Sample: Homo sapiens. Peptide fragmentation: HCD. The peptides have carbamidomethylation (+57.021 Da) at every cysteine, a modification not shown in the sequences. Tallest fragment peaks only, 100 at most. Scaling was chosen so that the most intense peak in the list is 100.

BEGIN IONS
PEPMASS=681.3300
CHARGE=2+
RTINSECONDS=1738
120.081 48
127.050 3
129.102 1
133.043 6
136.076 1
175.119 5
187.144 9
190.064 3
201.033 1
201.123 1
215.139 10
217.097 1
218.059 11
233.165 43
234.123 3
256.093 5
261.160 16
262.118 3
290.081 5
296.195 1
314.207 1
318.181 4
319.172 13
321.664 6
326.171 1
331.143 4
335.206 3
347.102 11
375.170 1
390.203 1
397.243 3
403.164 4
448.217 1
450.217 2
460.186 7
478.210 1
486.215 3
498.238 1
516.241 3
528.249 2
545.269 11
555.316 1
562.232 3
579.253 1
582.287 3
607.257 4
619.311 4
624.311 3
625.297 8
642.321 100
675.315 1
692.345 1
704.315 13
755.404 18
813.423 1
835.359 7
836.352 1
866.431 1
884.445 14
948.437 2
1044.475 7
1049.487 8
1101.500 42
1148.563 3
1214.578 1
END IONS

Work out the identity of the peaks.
[(642.321, "y6"), (120.081, "immonium F"), (233.165, "a2"), (1101.500, "y10"), (755.404, "y7"), (261.160, "b2"), (884.445, "y8"), (319.172, "y3"), (347.102, "int(GCE)"), (218.059, "int(GC)"), (545.269, "y5"), (625.297, "y6-NH3"), (460.186, "int(LGCE)"), (1044.475, "y9"), (321.664, "y6^2"), (133.043, "immonium C(cam)"), (175.119, "y1"), (290.081, "int(CE)"), (318.181, "b3"), (403.164, "int(CEL)"), (331.143, "int(LGC)"), (607.257, "b5"), (624.311, "y6-H2O"), (190.064, "int(GC-CO)"), (450.217, "a4"), (866.431, "y8-H2O"), (448.217, "y4"), (478.210, "b4"), (1214.578, "y11")]

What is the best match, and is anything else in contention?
{"FLGCELPPEGSR": 0.99}

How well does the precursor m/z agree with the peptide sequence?
The mass error is +0.7 ppm, as the calculated m/z is 681.3295.

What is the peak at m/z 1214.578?
The identity of the m/z 1214.578 peak is y11: the last 11 residues (LGCELPPEGSR), charge 1+.